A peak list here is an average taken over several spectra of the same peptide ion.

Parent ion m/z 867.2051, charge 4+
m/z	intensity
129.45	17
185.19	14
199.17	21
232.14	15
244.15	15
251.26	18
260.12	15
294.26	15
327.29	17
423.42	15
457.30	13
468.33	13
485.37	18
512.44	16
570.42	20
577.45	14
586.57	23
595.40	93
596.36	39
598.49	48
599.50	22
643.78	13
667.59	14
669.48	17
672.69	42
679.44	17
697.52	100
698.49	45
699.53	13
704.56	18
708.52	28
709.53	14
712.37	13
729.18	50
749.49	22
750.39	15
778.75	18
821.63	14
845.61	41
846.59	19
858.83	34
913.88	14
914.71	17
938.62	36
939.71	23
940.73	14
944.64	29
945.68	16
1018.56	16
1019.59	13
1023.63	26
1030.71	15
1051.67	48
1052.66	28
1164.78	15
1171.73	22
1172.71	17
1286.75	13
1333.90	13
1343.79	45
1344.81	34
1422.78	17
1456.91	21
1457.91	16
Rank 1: FSLHLVPSGILNENTQC(+57.02)VIGN(+0.98)GAVVHLPGFFK
Chance of being right: 99%
Mods: carbamidomethylation on C17 and deamidation on N21
Intensity explained: 72%
Explained peaks: b6 (697.52) | y5 (595.40) | y14^2 (729.18) | b10 (1051.67) | b5 (598.49) | b6 M+1 (698.49) | y13 (1343.79) | y13^2 (672.69) | y7 (845.61) | y5 M+1 (596.36) | b9 (938.62) | y16^2 (858.83) | y13 M+1 (1344.81) | y8 (944.64) | y6 (708.52) | b10 M+1 (1052.66) | y11^2 (586.57) | b9 M+1 (939.71) | y11 (1171.73) | b5 M+1 (599.50) | y14 (1456.91) | a5 (570.42) | y7 M+1 (846.59) | b4 (485.37) | b13^2 (704.56) | y15^2 (778.75) | y11 M+1 (1172.71) | a6 (669.48) | b6-H2O (679.44) | y8 M+1 (945.68) | y14 M+1 (1457.91) | y7^2 or y3-H2O (423.42) | y2 (294.26) | b11 (1164.78) | y5-H2O (577.45) | y6 M+1 (709.53) | y12 (1286.75)

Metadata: organism=Zea mays. For these spectra the fragmentation method was HCD. Expect fragment mass errors of up to 0.5 m/z.